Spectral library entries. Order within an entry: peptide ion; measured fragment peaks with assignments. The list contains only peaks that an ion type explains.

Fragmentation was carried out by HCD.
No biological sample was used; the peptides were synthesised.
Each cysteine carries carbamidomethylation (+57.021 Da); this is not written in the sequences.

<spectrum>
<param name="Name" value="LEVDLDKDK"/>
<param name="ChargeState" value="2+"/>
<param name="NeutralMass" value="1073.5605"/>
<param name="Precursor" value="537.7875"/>
<mzs>129.10 147.11 215.14 243.13 262.14 342.20 390.23 416.72 457.23 481.25 505.26 618.34 685.34 733.37 832.44 928.46 961.48</mzs>
<intensities>338 247 377 780 55 81 145 342 119 186 153 191 111 348 1000 112 94</intensities>
<ion>"y1-H2O" "y1" "a2" "b2" "y2" "b3" "y3" "y7²⁺" "b4" "y8²⁺" "y4" "y5" "b6" "y6" "y7" "b8" "y8"</ion>
</spectrum>
Match confidence: 0.99

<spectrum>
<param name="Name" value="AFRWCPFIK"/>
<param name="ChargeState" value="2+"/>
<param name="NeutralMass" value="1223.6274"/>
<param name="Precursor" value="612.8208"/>
<mzs>120.08 129.10 130.09 147.11 191.12 217.13 242.19 245.13 260.20 361.16 375.21 409.69 483.23 503.77 504.32 539.77 561.29 604.31 664.35 721.32 818.38 850.43 937.44 965.44 989.50 1050.54 1078.53</mzs>
<intensities>55 350 205 604 39 94 70 33 380 83 88 199 670 28 268 196 34 155 62 532 30 103 117 1000 38 202 739</intensities>
<ion>"immonium F" "y1-H2O" "y1-NH3" "y1" "a2" "int PF-CO" "y2-H2O" "int PF" "y2" "b5²⁺" "b3" "b6²⁺" "b7²⁺" "y7²⁺" "y4" "b8²⁺" "b4" "prec-NH3²⁺" "y5" "b5" "b6" "y6" "a7" "b7" "y7-NH3" "a8" "b8"</ion>
</spectrum>
Match confidence: 0.99